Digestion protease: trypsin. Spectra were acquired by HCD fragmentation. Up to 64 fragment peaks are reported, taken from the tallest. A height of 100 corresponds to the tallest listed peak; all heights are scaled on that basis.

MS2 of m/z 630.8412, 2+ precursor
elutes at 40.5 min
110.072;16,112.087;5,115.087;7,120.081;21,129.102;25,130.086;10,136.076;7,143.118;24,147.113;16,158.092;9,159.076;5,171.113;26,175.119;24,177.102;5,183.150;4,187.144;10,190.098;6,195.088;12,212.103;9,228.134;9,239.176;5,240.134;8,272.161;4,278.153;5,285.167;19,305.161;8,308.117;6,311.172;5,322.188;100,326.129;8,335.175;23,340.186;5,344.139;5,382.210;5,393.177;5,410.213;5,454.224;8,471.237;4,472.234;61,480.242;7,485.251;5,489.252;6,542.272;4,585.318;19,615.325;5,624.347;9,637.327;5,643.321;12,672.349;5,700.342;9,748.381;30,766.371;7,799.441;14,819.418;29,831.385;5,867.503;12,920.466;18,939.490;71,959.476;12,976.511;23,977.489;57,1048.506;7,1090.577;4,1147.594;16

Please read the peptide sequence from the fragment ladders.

Precursor (2+) at m/z 630.8412: neutral mass 1259.668 Da.

Reading from the C-terminal end, the y series starts at water plus a proton (19.018):
y1 147.113: +128.095 = K
y2 278.153: +131.040 = M
y3 335.175: +57.022 = G
y4 472.234: +137.059 = H
y5 585.318: +113.084 = L/I
y6 748.381: +163.063 = Y
y7 819.418: +71.037 = A
y8 920.466: +101.048 = T
y9 977.489: +57.023 = G
y10 1090.577: +113.088 = L/I
y11 1147.594: +57.017 = G
Subtracting the last y ion from MH+: 113.08 = L/I

The matched sequence, LGLGTAYIHGMK, has a theoretical mass of 1259.670 Da. The steps do not tell L from I, so the letters chosen there are not shown by the ladders.

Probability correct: 0.99
Peaks accounted for:
147.113,y1+
278.153,y2+
335.175,y3+
472.234,y4+
585.318,y5+
748.381,y6+
819.418,y7+
410.213,y7++
920.466,y8+
977.489,y9+
489.252,y9++
1090.577,y10+
1147.594,y11+
171.113,b2+
129.102,y1-H2O+
130.086,y1-NH3+
454.224,y4-H2O+
959.476,y9-H2O+
480.242,y9-H2O++
143.118,a2+
159.076,int(GT)
195.088,int(HG)
228.134,int(GLG)
272.161,int(LGT)
326.129,int(HGM)
393.177,int(GTAY)
471.237,int(YIHG)
485.251,int(AYIH)
110.072,immonium H
136.076,immonium Y